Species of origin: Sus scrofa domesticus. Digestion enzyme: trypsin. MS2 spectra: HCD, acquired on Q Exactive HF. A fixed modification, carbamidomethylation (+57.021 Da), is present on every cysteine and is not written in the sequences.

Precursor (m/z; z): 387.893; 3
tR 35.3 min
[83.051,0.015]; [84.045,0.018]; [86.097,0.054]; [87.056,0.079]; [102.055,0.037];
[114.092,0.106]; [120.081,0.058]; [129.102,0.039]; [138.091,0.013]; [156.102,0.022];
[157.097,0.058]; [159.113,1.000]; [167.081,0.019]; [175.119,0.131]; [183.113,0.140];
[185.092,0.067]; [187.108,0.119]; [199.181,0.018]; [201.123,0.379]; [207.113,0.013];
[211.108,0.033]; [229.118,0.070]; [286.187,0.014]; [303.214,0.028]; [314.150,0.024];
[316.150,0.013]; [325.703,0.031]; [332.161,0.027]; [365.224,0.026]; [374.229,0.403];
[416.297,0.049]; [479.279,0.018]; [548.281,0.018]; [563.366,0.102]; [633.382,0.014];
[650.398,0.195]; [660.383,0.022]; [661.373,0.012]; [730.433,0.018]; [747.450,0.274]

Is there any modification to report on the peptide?
None to report.

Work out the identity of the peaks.
175.12 → y1+ +R
303.21 → y2+ +K
416.30 → y3+ +L
563.37 → y4+ +F
650.40 → y5+ +S
325.70 → y5++
747.45 → y6+ +P
374.23 → y6++
187.11 → b2+ +SV
316.15 → b3+ +E
286.19 → y2-NH3+
365.22 → y6-H2O++
479.28 → y8-H2O++
159.11 → a2+
157.10 → int. PS-CO
167.08 → int. PS-H2O
185.09 → int. PS
201.12 → int. VE-CO
211.11 → int. VE-H2O
229.12 → int. VE
314.15 → int. PSF-H2O
332.16 → int. PSF
84.05 → imm. E-H2O
86.10 → imm. L/I
102.06 → imm. E
120.08 → imm. F

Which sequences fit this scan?
1) SVEVPSFLKR 0.99

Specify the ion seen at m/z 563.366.
The ion observed at m/z 563.366 is y4+. It represents the last 4 residues (FLKR), charge 1+.

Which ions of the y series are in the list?
y1, y2, y3, y4, y5 and y6.